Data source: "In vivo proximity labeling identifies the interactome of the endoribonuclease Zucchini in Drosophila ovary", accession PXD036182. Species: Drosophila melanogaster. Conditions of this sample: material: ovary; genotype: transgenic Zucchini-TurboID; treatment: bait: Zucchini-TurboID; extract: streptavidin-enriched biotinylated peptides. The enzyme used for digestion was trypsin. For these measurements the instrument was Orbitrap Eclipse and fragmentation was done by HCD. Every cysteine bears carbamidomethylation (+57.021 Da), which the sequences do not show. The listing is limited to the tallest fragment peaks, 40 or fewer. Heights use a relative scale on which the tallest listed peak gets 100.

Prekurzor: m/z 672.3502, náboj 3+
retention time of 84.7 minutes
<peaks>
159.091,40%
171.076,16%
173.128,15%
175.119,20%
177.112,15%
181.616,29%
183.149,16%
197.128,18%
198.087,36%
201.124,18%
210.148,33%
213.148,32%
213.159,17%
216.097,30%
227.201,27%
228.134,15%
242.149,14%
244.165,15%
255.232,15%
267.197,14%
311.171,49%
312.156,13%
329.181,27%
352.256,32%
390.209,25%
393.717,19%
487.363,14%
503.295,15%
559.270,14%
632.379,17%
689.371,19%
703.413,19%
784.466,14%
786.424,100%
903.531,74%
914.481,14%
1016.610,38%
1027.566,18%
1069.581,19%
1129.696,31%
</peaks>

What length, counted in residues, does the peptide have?
Peptide length = 17 residues.

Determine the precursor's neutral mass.
The neutral mass is 2014.029 Da, from (m/z − 1.00728) × 3.

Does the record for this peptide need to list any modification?
Negative.

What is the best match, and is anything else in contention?
AGWMLWGSVIQPWLSQR [0.99]

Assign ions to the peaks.
159.091 -> imm(W), 175.119 -> y1, 311.171 -> int LSQ-H2O, 329.181 -> int LSQ, 390.209 -> y3, 393.717 -> y6 2+, 503.295 -> y4, 559.270 -> b5, 689.371 -> y5, 786.424 -> y6, 914.481 -> y7, 1027.566 -> y8